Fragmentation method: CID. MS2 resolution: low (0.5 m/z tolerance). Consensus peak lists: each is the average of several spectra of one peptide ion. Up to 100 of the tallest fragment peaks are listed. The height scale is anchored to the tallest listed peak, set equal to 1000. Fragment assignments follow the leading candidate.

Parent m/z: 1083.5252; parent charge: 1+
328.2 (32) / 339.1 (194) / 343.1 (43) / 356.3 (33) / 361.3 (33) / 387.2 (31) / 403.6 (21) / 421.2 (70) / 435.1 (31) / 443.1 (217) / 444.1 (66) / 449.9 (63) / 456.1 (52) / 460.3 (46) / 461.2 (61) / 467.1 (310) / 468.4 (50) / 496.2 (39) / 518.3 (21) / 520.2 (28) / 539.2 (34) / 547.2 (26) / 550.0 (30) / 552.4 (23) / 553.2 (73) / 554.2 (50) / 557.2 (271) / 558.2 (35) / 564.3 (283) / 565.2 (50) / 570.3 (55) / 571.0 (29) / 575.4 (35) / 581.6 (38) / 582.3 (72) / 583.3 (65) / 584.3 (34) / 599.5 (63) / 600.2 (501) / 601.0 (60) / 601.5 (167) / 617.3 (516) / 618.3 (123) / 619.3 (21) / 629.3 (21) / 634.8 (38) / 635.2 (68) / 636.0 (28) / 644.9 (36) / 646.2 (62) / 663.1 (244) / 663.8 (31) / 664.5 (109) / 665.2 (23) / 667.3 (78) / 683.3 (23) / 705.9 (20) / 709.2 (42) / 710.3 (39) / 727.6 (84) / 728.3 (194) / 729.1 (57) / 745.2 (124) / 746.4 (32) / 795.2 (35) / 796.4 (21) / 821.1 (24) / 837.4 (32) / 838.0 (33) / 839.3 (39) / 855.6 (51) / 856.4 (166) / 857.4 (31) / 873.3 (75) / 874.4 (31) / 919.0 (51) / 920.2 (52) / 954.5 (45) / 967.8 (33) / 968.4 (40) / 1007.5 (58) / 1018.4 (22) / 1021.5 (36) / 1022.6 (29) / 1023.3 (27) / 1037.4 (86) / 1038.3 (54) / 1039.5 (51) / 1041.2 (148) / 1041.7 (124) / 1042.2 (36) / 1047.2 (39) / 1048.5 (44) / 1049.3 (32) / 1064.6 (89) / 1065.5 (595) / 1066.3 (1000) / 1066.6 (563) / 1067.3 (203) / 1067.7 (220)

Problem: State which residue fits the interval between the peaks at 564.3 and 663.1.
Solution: Observed 98.8, residue mass 99.1, matched to valine (V).

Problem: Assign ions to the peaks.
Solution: 617.3 (y5); 745.2 (y6); 339.1 (b3); 467.1 (b4); 564.3 (b5); 663.1 (b6); 600.2 (y5-NH3); 728.3 (y6-NH3); 856.4 (y7-NH3); 1065.5 (p-H2O); 1066.3 (p-NH3); 565.2 (b5 M+1); 618.3 (y5 M+1); 857.4 (y7-NH3 M+1)

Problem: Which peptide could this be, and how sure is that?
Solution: {"Q[-17.0265]VQQPVMDR": "confident"}